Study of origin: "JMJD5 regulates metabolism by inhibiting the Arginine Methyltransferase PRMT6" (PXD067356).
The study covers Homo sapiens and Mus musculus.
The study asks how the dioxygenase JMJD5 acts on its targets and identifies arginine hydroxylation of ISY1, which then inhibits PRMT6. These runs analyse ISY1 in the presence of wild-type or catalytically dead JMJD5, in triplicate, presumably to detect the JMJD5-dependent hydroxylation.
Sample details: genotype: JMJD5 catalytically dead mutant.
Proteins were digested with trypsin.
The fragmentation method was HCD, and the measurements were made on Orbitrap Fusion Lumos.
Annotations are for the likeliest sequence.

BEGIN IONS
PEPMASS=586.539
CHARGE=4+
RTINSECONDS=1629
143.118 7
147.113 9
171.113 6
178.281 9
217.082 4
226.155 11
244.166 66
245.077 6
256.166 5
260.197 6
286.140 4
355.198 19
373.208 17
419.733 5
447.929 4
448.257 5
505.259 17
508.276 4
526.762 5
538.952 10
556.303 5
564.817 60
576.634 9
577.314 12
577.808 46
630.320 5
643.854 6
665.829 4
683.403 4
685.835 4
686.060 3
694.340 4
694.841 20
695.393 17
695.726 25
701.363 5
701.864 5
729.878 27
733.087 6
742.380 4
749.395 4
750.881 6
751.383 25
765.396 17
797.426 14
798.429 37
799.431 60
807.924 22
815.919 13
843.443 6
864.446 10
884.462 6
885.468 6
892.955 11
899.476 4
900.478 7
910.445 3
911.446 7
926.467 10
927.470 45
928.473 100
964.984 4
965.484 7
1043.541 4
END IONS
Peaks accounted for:
  147.113 y1 +K
  643.854 y12(2+)
  701.363 y13(2+) +D
  729.878 y14(2+) +G
  765.396 y15(2+) +A
  815.919 y16(2+) +T
  864.446 y17(2+) +P
  576.634 y17(3+)
  892.955 y18(2+) +G
  964.984 y20(2+) +GS
  171.113 b2 +VA
  286.140 b3 +D
  927.470 y19-H2O(2+)
  143.118 a2
  701.864 y13(2+) isotope
  965.484 y20(2+) isotope
Proposed sequence: VADEGSGPTAGDMAGLERPRAASK
Reliability: highly likely, 90%
Molecular formula: C95H159N31O36S
Theoretical neutral mass: 2342.1285 Da
Matched intensity: 20%
Cleavages seen: 11 of 23
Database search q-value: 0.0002
Protein match: Uncharacterized protein KIAA1671 (KIAA1671, Q9BY89)
Organism: Homo sapiens